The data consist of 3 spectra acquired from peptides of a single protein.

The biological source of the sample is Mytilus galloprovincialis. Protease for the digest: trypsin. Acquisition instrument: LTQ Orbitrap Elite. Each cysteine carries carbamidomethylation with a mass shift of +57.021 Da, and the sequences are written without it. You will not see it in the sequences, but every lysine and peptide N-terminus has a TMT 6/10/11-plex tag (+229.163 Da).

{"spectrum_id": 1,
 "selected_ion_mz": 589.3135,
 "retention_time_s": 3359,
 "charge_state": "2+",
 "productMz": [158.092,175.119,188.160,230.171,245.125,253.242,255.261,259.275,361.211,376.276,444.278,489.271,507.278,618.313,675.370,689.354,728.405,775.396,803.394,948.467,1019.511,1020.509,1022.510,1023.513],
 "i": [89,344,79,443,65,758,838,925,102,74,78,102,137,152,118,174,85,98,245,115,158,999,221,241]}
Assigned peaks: 175.12 = y1 +R, 361.21 = b1 +M, 489.27 = b2 +Q, 618.31 = b3 +E, 689.35 = b4 +A, 803.39 = b5 +N, 158.09 = y1-NH3, 245.13 = y2-NH3, 775.40 = a5, 230.17 = cleaved tag
Proposed peptide: MQEANISR (high)

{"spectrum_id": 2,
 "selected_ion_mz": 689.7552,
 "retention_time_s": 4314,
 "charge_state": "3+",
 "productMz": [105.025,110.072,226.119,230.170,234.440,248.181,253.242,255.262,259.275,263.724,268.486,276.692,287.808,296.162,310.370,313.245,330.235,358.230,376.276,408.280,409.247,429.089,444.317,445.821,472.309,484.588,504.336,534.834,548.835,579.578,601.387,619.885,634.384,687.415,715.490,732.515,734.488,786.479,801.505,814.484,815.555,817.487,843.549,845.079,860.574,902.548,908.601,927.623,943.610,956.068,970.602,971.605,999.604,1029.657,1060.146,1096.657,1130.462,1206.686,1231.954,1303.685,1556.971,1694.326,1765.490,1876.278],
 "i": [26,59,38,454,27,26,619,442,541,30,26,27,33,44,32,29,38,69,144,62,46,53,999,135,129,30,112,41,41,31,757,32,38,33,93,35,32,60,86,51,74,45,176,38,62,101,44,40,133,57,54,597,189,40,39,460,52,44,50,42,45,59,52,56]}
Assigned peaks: 376.28 = y1 +K, 504.34 = y2 +Q, 601.39 = y3 +P, 801.51 = y5 +LS, 902.55 = y6 +T, 999.60 = y7 +P, 1096.66 = y8 +P, 548.84 = y8++, 358.23 = b1 +Q, 715.49 = b2 +K, 843.55 = b3 +Q, 971.61 = b4 +Q, 534.83 = b5++ +P, 330.24 = a1, 815.56 = a3, 943.61 = a4, 296.16 = int. PPT, 409.25 = int. PPTL, 230.17 = cleaved tag
Proposed peptide: QKQQPPTLSPQK (high)

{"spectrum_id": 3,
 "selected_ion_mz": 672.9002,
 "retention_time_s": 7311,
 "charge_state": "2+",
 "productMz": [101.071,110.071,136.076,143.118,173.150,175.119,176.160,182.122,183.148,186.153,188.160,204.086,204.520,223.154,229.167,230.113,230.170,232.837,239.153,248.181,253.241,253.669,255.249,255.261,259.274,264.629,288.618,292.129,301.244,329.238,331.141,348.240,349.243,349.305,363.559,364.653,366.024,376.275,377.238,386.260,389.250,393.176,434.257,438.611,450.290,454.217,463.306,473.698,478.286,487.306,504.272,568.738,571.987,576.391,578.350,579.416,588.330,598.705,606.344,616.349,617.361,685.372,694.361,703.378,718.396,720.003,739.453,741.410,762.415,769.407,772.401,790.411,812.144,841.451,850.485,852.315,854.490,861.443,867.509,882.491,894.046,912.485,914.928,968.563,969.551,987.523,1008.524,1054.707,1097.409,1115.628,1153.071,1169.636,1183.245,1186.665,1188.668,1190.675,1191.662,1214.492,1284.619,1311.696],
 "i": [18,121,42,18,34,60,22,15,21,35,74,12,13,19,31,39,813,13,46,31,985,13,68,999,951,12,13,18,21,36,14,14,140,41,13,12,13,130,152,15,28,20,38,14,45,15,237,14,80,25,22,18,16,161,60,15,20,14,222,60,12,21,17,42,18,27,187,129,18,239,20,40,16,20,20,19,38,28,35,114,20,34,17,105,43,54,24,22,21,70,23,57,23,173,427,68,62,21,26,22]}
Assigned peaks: 376.28 = y1 +K, 463.31 = y2 +S, 576.39 = y3 +I, 739.45 = y4 +Y, 867.51 = y5 +Q, 434.26 = y5++, 968.56 = y6 +T, 377.24 = b1 +F, 478.29 = b2 +T, 606.34 = b3 +Q, 769.41 = b4 +Y, 882.49 = b5 +I, 850.49 = y5-NH3, 588.33 = b3-H2O, 349.24 = a1, 450.29 = a2, 578.35 = a3, 741.41 = a4, 854.49 = a5, 393.18 = int. TQY, 101.07 = Imm-Q, 136.08 = Imm-Y, 230.17 = cleaved tag
Proposed peptide: FTQYISK (high)

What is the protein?
LTD domain-containing protein (MGAL_10B025541, A0A8B6BUK4).

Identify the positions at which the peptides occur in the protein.
FTQYISK (246-252), MQEANISR (565-572), QKQQPPTLSPQK (965-976).

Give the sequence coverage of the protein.
Residue count: 27 covered of 1108 total (2%).